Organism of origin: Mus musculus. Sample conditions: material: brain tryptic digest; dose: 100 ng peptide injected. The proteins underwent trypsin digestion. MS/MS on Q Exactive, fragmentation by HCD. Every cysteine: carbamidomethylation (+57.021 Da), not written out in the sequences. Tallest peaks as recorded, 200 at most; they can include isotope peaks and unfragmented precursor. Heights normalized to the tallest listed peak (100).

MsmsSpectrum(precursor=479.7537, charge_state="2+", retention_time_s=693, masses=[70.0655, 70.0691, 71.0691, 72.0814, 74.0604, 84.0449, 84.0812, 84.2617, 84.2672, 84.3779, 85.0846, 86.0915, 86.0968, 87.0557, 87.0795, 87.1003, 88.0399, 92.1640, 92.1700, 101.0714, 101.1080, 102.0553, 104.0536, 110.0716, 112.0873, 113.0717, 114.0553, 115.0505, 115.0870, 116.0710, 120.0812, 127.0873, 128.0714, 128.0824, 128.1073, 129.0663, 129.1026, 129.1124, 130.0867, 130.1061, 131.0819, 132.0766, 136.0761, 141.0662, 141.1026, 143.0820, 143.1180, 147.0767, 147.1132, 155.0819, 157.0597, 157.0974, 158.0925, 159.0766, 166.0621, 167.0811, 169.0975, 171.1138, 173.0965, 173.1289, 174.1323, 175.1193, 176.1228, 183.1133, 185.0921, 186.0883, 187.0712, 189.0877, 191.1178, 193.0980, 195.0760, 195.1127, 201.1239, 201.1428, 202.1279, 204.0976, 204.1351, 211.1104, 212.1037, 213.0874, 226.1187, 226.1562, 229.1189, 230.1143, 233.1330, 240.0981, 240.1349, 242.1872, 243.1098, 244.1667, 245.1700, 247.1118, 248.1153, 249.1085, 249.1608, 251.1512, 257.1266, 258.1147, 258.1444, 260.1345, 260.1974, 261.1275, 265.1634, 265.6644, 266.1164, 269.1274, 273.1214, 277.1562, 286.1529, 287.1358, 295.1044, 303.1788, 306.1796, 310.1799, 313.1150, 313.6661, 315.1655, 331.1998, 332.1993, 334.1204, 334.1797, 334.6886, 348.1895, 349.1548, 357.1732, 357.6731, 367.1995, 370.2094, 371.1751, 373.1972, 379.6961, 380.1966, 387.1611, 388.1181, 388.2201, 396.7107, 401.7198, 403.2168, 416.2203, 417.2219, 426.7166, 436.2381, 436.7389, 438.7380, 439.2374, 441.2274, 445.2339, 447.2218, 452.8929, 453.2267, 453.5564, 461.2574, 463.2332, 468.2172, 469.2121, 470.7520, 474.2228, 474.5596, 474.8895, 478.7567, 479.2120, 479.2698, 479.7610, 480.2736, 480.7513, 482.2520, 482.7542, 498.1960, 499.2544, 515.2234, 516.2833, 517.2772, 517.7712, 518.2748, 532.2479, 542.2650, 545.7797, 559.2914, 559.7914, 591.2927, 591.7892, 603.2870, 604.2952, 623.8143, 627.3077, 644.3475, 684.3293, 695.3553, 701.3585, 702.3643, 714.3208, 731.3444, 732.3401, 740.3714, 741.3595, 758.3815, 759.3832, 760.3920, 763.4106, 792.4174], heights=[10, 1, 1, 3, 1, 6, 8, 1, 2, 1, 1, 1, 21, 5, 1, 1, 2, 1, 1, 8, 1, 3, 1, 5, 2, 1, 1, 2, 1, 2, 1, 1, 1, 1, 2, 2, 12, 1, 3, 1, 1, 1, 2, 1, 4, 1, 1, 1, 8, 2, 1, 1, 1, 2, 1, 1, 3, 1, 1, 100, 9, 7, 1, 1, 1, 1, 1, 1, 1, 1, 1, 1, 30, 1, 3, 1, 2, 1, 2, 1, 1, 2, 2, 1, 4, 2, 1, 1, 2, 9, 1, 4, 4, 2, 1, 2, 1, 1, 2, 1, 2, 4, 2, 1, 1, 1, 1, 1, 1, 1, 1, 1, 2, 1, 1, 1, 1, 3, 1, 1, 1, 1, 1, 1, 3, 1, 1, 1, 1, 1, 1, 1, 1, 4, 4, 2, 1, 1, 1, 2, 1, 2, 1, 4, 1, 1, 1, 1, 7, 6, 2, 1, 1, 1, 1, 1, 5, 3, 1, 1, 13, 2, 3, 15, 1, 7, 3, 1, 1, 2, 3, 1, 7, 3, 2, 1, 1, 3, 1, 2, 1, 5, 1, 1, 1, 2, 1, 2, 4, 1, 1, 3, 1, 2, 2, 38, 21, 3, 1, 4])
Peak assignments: 147.1132 = y1 +K | 244.1667 = y2 +P | 331.1998 = y3 +S | 388.2201 = y4 +G | 516.2833 = y5 +Q | 701.3585 = y7 +GQ | 758.3815 = y8 +G | 379.6961 = y8^2 | 436.2381 = y9^2 +L | 201.1239 = b2 +SL | 258.1444 = b3 +G | 315.1655 = b4 +G | 129.1026 = y1-18 | 130.0867 = y1-17 | 226.1562 = y2-18 | 370.2094 = y4-18 | 499.2544 = y5-17 | 627.3077 = y6-17 | 313.6661 = y6-18^2 | 684.3293 = y7-17 | 740.3714 = y8-18 | 741.3595 = y8-17 | 183.1133 = b2-18 | 240.1349 = b3-18 | 173.1289 = a2 | 470.7520 = prec-18^2 | 87.0557 = int(GG-28) | 115.0505 = int(GG) | 143.1180 = int(LG-28) | 157.0974 = int(SP-28) | 158.0925 = int(GQ-28) | 167.0811 = int(SP-18) | 171.1138 = int(LG) | 185.0921 = int(SP) | 186.0883 = int(GQ) | 243.1098 = int(GGQ) | 257.1266 = int(QQ) | 273.1214 = int(QGS) | 70.0655 = P immonium | 84.0449 = Q-17 immonium | 84.0812 = K-17 immonium | 86.0968 = L/I immonium | 101.0714 = Q immonium | 101.1080 = K immonium | 71.0691 = P immonium isotope | 87.1003 = L/I immonium isotope | 130.1061 = y1-18 isotope | 174.1323 = a2 isotope | 202.1279 = b2 isotope | 245.1700 = y2 isotope | 380.1966 = y8^2 isotope | 436.7389 = y9^2 isotope | 702.3643 = y7 isotope | 759.3832 = y8 isotope | 760.3920 = y8 2nd isotope
Peptide call: SLGGQQGSPK 0.99
Mods: none | Molecular formula: C39H67N13O15 | Error: +5.1 ppm | Bonds covered: 9 of 9 | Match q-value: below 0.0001 | Taxon: Mus musculus | Observed mass: 957.493 Da